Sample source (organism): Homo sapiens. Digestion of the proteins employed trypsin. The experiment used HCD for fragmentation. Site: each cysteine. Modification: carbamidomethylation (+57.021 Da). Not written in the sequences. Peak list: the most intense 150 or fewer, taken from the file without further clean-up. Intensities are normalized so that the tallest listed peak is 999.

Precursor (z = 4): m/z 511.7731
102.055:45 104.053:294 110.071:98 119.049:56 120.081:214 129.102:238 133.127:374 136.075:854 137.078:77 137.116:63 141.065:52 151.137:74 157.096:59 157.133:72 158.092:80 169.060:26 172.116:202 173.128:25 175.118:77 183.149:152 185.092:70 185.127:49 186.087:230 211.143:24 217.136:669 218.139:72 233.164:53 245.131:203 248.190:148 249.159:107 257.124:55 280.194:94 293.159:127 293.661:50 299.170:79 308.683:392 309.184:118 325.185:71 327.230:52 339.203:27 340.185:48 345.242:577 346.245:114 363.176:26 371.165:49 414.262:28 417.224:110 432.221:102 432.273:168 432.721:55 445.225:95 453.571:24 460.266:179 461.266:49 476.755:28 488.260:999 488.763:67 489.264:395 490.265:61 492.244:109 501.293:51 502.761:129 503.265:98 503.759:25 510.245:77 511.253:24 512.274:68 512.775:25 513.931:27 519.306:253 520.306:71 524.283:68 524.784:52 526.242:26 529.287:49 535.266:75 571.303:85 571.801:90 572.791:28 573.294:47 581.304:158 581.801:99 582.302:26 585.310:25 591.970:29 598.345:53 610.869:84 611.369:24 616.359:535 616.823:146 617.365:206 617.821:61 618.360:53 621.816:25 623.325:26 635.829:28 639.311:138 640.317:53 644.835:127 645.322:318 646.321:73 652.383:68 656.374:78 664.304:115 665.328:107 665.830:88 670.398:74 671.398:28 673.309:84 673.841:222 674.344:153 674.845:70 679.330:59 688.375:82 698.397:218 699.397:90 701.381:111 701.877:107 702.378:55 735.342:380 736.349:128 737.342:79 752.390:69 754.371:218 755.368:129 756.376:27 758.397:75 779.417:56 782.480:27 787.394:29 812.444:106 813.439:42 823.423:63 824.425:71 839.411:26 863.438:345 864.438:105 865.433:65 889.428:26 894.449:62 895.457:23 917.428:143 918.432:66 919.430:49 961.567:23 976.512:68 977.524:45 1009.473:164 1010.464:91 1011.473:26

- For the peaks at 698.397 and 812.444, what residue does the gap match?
  Difference 114.047, in line with asparagine (N) (residue mass 114.043).

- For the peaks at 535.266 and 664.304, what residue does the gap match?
  It works out to 129.038, which fits glutamate (E) (residue mass 129.043).

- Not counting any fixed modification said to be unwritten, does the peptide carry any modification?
  No, there is none to report.

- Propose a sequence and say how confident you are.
  RPYAPINANAIKAECSIR (0.99)

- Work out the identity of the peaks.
  102.055 is immonium E; 136.075 is immonium Y; 137.078 is immonium Y 13C; 158.092 is y1-NH3; 175.118 is y1; 257.124 is int. ANA; 293.159 is b5++; 293.661 is b5++ 13C; 299.170 is int. INA; 325.185 is int. PIN; 371.165 is int. NANA; 417.224 is b3; 432.221 is y7++; 432.721 is y7++ 13C; 460.266 is a4; 461.266 is a4 13C; 488.260 is b4; 489.264 is b4 13C; 490.265 is b4 13C2; 524.283 is y9++; 524.784 is y9++ 13C; 535.266 is y4; 572.791 is y10-NH3++; 581.304 is y10++; 581.801 is y10++ 13C; 582.302 is y10++ 13C2; 585.310 is b5; 616.823 is y11++; 664.304 is y5; 665.328 is y12-NH3++; 665.830 is y12-NH3++ 13C; 670.398 is a6; 671.398 is a6 13C; 673.841 is y12++; 674.344 is y12++ 13C; 674.845 is y12++ 13C2; 698.397 is b6; 699.397 is b6 13C; 735.342 is y6; 736.349 is y6 13C; 812.444 is b7; 863.438 is y7; 864.438 is y7 13C; 976.512 is y8; 977.524 is y8 13C

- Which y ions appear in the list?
  y1, y4, y5, y6, y7, y8, y9, y10, y11 and y12.

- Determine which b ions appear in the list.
  b3, b4, b5, b6 and b7.

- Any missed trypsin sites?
  Count: 1. Location: after K12.

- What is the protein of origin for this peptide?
  Metastasis-associated protein MTA2 (MTA2, O94776), residues 481 to 498.